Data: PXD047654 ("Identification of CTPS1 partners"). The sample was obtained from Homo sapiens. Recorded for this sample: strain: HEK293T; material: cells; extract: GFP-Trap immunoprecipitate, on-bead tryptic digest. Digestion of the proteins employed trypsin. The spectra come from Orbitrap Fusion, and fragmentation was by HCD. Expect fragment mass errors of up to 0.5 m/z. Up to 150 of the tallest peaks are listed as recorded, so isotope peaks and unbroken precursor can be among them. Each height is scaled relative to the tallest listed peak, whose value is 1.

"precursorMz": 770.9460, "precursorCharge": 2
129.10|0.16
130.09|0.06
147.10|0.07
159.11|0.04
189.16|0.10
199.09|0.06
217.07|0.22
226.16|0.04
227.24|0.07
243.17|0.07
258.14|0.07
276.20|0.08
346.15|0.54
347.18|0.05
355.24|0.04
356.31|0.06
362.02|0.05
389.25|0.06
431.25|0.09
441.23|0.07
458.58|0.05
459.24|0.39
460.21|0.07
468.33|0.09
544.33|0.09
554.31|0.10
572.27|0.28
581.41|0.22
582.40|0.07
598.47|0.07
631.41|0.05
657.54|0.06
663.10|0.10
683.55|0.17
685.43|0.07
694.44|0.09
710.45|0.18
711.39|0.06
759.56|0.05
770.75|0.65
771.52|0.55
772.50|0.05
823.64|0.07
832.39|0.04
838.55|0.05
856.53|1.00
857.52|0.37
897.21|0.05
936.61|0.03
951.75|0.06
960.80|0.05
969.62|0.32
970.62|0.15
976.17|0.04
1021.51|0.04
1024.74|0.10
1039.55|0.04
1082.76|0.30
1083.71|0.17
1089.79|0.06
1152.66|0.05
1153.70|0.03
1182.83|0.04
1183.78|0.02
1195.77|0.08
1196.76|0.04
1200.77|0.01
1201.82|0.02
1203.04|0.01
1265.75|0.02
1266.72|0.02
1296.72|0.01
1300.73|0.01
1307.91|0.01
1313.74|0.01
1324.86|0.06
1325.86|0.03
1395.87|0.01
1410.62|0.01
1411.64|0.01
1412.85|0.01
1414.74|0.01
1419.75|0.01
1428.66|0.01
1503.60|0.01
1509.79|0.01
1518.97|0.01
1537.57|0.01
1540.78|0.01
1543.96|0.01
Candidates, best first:
- SEEILIPKEIIEK [near certain, 99%]
Molecular formula: C70H121N15O23
Calculated mass: 1539.8760 Da
Share of listed intensity explained: 63%
Backbone bonds with an ion: 11 of 12
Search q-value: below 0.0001
Protein: Zinc finger CCCH domain-containing protein 7A (ZC3H7A, Q8IWR0)
Neutral mass: 1539.877 Da
Ion assignments: 129.10: y1-H2O; 147.10: y1; 189.16: a2; 199.09: b2-H2O; 217.07: b2; 258.14: y2-H2O; 276.20: y2; 346.15: b3; 389.25: y3; 431.25: a4; 441.23: b4-H2O; 459.24: b4; 460.21: b4 13C; 544.33: a5; 554.31: b5-H2O; 572.27: b5; 598.47: y10^2; 631.41: y5; 663.10: y11^2; 685.43: b6; 759.56: y6; 838.55: y7-H2O; 856.53: y7; 857.52: y7 13C; 951.75: y8-H2O; 969.62: y8; 970.62: y8 13C; 1021.51: b9-H2O; 1039.55: b9; 1082.76: y9; 1083.71: y9 13C; 1152.66: b10; 1153.70: b10 13C; 1195.77: y10; 1196.76: y10 13C; 1265.75: b11; 1266.72: b11 13C; 1324.86: y11; 1325.86: y11 13C